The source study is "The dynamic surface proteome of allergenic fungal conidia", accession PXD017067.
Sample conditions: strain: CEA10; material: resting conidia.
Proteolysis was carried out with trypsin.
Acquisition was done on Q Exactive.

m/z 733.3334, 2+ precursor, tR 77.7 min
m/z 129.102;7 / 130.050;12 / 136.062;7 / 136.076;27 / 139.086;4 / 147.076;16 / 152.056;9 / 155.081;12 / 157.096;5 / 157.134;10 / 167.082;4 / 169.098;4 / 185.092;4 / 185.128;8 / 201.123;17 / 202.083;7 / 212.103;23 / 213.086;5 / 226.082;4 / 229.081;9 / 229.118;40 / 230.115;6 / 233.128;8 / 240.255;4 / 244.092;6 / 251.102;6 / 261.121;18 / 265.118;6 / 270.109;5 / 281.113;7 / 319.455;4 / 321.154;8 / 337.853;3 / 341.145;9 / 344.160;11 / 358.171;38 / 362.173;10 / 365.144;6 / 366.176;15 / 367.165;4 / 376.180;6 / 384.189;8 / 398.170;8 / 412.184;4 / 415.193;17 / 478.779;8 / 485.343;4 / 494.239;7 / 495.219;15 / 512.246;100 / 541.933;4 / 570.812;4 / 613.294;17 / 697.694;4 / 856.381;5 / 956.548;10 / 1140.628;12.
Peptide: VEYSNPYTPGPNQ - 0.99
Mods: none
Chemical formula: C65H92N16O23
Matched intensity: 69%
Bonds covered: 7 of 12
Peak identities: 147.076 = y1, 261.121 = y2, 358.171 = y3, 415.193 = y4, 512.246 = y5, 613.294 = y6, 229.118 = b2, 130.050 = y1-NH3, 244.092 = y2-NH3, 341.145 = y3-NH3, 398.170 = y4-NH3, 495.219 = y5-NH3, 856.381 = y8-NH3, 201.123 = a2, 155.081 = internal PG, 202.083 = internal SN, 212.103 = internal NP, 251.102 = internal YS, 265.118 = internal YT, 344.160 = internal PYT-H2O, 362.173 = internal PYT, 365.144 = internal YSN, 366.176 = internal PGPN, 136.076 = imm Y